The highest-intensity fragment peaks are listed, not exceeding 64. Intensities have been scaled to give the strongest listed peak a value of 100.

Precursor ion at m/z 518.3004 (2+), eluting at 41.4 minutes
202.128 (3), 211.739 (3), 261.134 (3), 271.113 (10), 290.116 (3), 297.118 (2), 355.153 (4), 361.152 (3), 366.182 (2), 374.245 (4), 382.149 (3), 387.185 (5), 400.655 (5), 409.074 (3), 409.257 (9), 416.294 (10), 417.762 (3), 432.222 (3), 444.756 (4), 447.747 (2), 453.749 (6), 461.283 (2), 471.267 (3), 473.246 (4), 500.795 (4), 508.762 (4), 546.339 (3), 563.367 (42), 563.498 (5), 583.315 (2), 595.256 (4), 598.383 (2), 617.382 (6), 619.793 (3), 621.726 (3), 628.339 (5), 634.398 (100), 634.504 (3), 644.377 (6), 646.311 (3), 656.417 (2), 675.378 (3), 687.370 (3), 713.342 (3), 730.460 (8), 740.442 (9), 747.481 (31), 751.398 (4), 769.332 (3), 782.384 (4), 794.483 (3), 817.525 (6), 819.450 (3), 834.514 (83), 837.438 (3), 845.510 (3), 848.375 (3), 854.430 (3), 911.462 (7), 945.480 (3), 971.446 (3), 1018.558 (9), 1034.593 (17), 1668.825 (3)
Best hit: SNSLAFIKR 0.99
Modifications: none; Elemental formula: C46H78N14O13; Monoisotopic mass: 1034.5873 Da; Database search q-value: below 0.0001
Peak assignments: 374.245 y6++, 416.294 y3, 417.762 y7++, 546.339 y4-NH3, 563.367 y4, 634.398 y5, 730.460 y6-NH3, 747.481 y6, 834.514 y7

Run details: The sample originates from Homo sapiens. The study examines protein persulfidation and total proteome changes in esophageal epithelium across healthy squamous, reflux-exposed (GERD) and metaplastic (Barrett's esophagus) tissue from patients. Experimental models altering hydrogen sulfide levels are also used. Conditions of this sample: material: esophageal biopsy. Protein digestion was performed with trypsin. Instrument: timsTOF Pro 2.